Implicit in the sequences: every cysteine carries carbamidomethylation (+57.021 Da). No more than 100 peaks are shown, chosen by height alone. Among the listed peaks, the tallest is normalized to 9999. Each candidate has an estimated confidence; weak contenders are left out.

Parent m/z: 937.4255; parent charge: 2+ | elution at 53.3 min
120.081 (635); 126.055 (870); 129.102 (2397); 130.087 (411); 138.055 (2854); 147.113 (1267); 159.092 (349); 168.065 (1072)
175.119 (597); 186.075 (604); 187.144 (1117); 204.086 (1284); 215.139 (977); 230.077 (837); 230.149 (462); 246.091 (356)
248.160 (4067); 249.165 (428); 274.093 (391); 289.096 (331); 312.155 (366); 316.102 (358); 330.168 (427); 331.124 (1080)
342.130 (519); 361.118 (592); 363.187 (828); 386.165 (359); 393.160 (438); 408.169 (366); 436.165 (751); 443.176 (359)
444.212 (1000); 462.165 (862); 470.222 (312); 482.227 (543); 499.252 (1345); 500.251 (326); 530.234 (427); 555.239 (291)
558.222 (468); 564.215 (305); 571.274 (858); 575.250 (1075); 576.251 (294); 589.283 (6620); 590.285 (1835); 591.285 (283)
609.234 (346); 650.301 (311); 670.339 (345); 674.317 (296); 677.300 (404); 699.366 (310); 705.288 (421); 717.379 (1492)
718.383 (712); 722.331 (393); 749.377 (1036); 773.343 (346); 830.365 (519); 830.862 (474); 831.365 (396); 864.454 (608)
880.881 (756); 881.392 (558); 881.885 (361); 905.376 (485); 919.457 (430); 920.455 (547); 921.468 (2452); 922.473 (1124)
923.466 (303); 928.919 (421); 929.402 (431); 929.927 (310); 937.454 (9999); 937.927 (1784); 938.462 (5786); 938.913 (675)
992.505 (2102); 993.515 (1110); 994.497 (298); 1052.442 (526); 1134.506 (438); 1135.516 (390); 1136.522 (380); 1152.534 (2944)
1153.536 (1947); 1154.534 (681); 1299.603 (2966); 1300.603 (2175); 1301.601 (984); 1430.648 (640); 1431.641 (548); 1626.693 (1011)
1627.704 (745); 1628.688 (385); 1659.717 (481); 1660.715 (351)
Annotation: 147.113 -> y1; 248.160 -> y2; 363.187 -> y3; 589.283 -> y5; 717.379 -> y6; 864.454 -> y7; 921.468 -> y8; 992.505 -> y9; 1152.534 -> y10; 1299.603 -> y11; 650.301 -> y11++; 1430.648 -> y12; 1659.717 -> y14; 830.365 -> y14++; 880.881 -> y15++; 215.139 -> b2; 330.168 -> b3; 444.212 -> b4; 575.250 -> b5; 1626.693 -> b14; 129.102 -> y1-H2O; 130.087 -> y1-NH3; 230.149 -> y2-H2O; 571.274 -> y5-H2O; 699.366 -> y6-H2O; 312.155 -> b3-H2O; 558.222 -> b5-NH3; 705.288 -> b6-NH3; 187.144 -> a2; 928.919 -> precursor-NH3++; 230.077 -> int(DN); 246.091 -> int(NM); 289.096 -> int(CAG); 331.124 -> int(TDN); 342.130 -> int(PED); 361.118 -> int(DNM); 393.160 -> int(NMF); 436.165 -> int(FCAG); 443.176 -> int(PEDT); 462.165 -> int(TDNM); 470.222 -> int(KPED); 120.081 -> immonium F; 249.165 -> y2 13C; 576.251 -> b5 13C; 590.285 -> y5 13C; 591.285 -> y5 13C2; 718.383 -> y6 13C; 830.862 -> y14++ 13C; 831.365 -> y14++ 13C2; 922.473 -> y8 13C; 993.515 -> y9 13C; 1153.536 -> y10 13C; 1154.534 -> y10 13C2; 1300.603 -> y11 13C; 1301.601 -> y11 13C2; 1431.641 -> y12 13C; 1627.704 -> b14 13C; 1660.715 -> y14 13C
Sequences that fit:
1. ITDNMFCAGFKPEDTK: 0.99
Mods: only the fixed ones; Formula: C81H124N20O27S2; Mass error: -1.2 ppm; Share of listed intensity explained: 61%; Protein's organism: Dicentrarchus labrax; Neutral mass: 1872.836 Da; Order not shown by the fragments: P12-E13

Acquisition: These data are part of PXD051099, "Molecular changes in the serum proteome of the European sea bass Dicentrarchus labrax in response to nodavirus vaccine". The sample under study is from Dicentrarchus labrax. Serum proteins run briefly into SDS-PAGE, excised as a single band, trypsin digested; peptides separated by reverse-phase nanoLC (Vanquish Neo) and analysed label-free on an Orbitrap Exploris 480. Digested with trypsin. These spectra were measured on Orbitrap Exploris 480.